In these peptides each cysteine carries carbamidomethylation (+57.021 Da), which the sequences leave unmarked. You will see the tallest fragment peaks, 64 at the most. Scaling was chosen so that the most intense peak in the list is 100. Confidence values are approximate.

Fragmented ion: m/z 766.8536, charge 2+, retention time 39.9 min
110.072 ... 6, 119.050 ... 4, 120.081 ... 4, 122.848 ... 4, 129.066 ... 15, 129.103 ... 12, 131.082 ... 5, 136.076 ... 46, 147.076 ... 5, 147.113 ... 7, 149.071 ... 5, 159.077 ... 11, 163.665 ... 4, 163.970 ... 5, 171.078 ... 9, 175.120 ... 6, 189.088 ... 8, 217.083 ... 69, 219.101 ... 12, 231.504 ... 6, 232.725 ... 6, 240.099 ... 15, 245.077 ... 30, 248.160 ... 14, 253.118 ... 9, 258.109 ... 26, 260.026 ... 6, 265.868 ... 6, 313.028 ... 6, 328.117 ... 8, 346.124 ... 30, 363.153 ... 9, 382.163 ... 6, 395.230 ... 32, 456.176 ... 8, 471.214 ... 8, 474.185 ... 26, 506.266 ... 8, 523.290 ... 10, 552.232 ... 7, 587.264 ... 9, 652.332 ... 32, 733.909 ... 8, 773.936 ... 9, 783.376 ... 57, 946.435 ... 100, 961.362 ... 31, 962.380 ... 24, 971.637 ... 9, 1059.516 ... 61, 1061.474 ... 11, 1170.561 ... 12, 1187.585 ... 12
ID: TDEQLYMEQFTK
Estimated probability: 99%
Not ruled out: n/a
PTMs: none
Formula: C67H101N15O24S
Matched intensity: 72%
Cleavages seen: 10 of 11
Protein match: Histone-arginine methyltransferase CARM1 (CARM1, Q86X55)
Location: 298-309
Observed mass: 1531.693 Da
Residues whose order the peaks leave open: T1-D2
Labelled peaks:
110.072 ... 6 <unassigned>, 119.050 ... 4 <unassigned>, 120.081 ... 4 <F immonium>, 122.848 ... 4 <unassigned>, 129.066 ... 15 <unassigned>, 129.103 ... 12 <y1-H2O>, 131.082 ... 5 <unassigned>, 136.076 ... 46 <Y immonium>, 147.076 ... 5 <unassigned>, 147.113 ... 7 <y1>, 149.071 ... 5 <unassigned>, 159.077 ... 11 <unassigned>, 163.665 ... 4 <unassigned>, 163.970 ... 5 <unassigned>, 171.078 ... 9 <unassigned>, 175.120 ... 6 <unassigned>, 189.088 ... 8 <a2>, 217.083 ... 69 <b2>, 219.101 ... 12 <unassigned>, 231.504 ... 6 <unassigned>, 232.725 ... 6 <unassigned>, 240.099 ... 15 <internal EQ-H2O>, 245.077 ... 30 <internal DE>, 248.160 ... 14 <y2>, 253.118 ... 9 <unassigned>, 258.109 ... 26 <internal EQ>, 260.026 ... 6 <unassigned>, 265.868 ... 6 <unassigned>, 313.028 ... 6 <unassigned>, 328.117 ... 8 <b3-H2O>, 346.124 ... 30 <b3>, 363.153 ... 9 <unassigned>, 382.163 ... 6 <unassigned>, 395.230 ... 32 <y3>, 456.176 ... 8 <b4-H2O>, 471.214 ... 8 <unassigned>, 474.185 ... 26 <b4>, 506.266 ... 8 <y4-NH3>, 523.290 ... 10 <y4>, 552.232 ... 7 <unassigned>, 587.264 ... 9 <b5>, 652.332 ... 32 <y5>, 733.909 ... 8 <unassigned>, 773.936 ... 9 <unassigned>, 783.376 ... 57 <y6>, 946.435 ... 100 <y7>, 961.362 ... 31 <unassigned>, 962.380 ... 24 <unassigned>, 971.637 ... 9 <unassigned>, 1059.516 ... 61 <y8>, 1061.474 ... 11 <unassigned>, 1170.561 ... 12 <y9-NH3>, 1187.585 ... 12 <y9>

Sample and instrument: The biological source of the sample is Homo sapiens. Fragmentation technique: HCD.